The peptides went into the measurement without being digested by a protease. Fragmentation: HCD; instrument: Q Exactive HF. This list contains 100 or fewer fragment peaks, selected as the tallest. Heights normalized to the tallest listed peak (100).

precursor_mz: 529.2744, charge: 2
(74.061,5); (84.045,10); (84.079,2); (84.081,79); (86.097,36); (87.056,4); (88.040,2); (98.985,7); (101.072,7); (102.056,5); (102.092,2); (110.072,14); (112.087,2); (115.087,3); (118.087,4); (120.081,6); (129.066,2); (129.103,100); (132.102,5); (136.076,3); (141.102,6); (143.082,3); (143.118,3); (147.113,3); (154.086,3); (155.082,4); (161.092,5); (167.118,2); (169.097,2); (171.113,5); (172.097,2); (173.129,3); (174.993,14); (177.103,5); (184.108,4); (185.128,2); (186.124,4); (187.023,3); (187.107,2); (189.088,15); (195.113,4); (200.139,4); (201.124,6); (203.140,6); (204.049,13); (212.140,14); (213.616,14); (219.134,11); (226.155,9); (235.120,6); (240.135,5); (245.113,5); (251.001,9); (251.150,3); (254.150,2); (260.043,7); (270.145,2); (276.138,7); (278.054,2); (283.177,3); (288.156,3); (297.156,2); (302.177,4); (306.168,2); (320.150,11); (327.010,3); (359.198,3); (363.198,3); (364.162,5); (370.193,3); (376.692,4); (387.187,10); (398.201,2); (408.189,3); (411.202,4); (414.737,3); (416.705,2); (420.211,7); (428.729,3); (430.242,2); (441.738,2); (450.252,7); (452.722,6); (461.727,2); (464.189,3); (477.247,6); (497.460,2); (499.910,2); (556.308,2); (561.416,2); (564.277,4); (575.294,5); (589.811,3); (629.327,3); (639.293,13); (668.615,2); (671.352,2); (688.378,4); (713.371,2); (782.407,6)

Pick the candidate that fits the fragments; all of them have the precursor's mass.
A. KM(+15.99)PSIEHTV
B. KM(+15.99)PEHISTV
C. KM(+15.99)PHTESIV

Option B, KM(+15.99)PEHISTV. Matched fragment ions of the b and y series: 5 for A, 10 for B and 3 for C.

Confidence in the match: 99%
Peak identities: 118.09 is y1 +V | 219.13 is y2 +T | 306.17 is y3 +S | 556.31 is y5 +HI | 782.41 is y7 +PE | 276.14 is b2 +KM(+15.99) | 639.29 is b5 +PEH | 320.15 is b5^2 | 376.69 is b6^2 +I | 420.21 is b7^2 +S | 201.12 is y2-H2O | 288.16 is y3-H2O | 212.14 is b2-CH4SO | 575.29 is b5-CH4SO | 688.38 is b6-CH4SO | 411.20 is b7-H2O^2 | 461.73 is b8-H2O^2 | 74.06 is imm T | 84.05 is imm E-H2O | 84.08 is imm K-NH3 | 86.10 is imm L/I | 102.06 is imm E | 110.07 is imm H